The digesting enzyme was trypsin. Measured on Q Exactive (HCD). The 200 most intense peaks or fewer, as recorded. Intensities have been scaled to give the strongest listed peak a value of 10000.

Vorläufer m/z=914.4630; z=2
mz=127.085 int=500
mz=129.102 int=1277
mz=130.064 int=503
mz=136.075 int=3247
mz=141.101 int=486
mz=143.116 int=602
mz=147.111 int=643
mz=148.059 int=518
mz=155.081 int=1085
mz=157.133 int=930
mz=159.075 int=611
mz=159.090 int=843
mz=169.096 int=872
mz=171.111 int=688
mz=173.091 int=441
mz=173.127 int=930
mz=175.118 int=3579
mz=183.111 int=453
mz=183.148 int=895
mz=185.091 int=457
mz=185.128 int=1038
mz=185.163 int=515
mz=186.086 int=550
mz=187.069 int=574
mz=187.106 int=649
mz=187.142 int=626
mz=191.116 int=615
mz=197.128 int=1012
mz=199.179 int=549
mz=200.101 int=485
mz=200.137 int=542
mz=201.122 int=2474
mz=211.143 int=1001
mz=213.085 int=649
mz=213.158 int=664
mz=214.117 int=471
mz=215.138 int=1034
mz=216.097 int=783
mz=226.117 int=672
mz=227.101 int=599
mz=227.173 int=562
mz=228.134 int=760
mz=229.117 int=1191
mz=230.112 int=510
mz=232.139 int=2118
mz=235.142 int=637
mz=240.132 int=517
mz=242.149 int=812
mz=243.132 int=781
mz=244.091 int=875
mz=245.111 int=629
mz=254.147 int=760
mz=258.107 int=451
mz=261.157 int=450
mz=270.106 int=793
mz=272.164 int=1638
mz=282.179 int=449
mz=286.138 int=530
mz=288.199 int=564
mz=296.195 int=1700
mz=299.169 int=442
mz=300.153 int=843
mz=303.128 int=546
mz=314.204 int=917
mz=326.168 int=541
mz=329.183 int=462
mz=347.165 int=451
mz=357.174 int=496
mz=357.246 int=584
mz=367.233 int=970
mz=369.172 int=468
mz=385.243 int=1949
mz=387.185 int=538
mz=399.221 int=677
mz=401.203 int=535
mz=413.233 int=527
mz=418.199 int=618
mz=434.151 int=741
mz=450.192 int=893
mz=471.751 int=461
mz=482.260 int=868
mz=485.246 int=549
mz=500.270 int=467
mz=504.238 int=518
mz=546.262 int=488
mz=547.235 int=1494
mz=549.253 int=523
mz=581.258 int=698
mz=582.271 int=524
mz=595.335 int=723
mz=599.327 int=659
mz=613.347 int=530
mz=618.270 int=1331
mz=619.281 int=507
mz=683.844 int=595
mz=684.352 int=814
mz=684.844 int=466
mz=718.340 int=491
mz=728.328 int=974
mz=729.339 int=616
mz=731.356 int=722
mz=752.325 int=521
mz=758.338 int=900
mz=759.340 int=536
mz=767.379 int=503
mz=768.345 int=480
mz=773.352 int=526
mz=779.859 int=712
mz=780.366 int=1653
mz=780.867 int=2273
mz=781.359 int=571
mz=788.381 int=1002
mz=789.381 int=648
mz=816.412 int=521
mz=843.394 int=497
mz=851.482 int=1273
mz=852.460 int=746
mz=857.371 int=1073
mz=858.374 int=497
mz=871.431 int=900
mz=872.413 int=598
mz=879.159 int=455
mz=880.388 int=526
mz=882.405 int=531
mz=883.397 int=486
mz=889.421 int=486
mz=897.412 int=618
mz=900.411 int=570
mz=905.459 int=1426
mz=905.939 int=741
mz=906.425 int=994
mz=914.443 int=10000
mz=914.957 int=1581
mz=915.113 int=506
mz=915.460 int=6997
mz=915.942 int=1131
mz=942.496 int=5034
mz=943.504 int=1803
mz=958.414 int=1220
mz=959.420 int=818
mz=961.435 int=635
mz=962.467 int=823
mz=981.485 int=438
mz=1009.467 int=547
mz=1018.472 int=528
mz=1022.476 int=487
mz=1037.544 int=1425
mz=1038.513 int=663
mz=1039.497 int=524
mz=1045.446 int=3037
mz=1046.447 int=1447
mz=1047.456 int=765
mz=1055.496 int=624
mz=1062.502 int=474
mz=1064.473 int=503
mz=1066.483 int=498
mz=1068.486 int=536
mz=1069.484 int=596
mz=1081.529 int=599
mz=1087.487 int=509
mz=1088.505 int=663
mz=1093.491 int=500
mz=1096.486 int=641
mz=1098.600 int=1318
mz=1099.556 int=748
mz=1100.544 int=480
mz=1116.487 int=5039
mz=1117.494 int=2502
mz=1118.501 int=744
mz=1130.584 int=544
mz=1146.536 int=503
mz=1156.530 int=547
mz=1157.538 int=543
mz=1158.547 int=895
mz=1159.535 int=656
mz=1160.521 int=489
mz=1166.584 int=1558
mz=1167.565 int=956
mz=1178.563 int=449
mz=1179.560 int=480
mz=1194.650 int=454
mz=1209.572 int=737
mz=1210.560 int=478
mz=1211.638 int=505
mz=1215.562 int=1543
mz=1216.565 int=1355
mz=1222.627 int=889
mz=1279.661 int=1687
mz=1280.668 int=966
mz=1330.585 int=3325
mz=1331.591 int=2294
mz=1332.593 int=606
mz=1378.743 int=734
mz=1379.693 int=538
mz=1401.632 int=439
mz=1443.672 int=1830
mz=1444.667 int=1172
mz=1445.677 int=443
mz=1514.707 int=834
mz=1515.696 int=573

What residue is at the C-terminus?
Arginine, written R.

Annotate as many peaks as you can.
175.118 → y1
232.139 → y2
347.165 → y3
418.199 → y4
581.258 → y5
728.328 → y6
857.371 → y7
958.414 → y8
1045.446 → y9
1116.487 → y10
1215.562 → y11
1330.585 → y12
1443.672 → y13
1514.707 → y14
201.122 → b2
314.204 → b3
385.243 → b4
613.347 → b6
183.111 → b2-H2O
296.195 → b3-H2O
367.233 → b4-H2O
595.335 → b6-H2O
173.127 → a2
357.246 → a4
905.459 → prec-H2O(2+)
905.939 → prec-NH3(2+)
244.091 → int. ADG
286.138 → int. DVA
300.153 → int. ALD
399.221 → int. ALDV
136.075 → immonium Y
858.374 → y7 isotope
959.420 → y8 isotope
1046.447 → y9 isotope
1047.456 → y9 2nd isotope
1117.494 → y10 isotope
1118.501 → y10 2nd isotope
1216.565 → y11 isotope
1331.591 → y12 isotope
1332.593 → y12 2nd isotope
1444.667 → y13 isotope
1445.677 → y13 2nd isotope

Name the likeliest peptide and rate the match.
ISLALDVASTEFYADGR
Confidence: 0.99

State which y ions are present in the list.
y1, y2, y3, y4, y5, y6, y7, y8, y9, y10, y11, y12, y13 and y14.

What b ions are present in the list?
b2, b3, b4 and b6.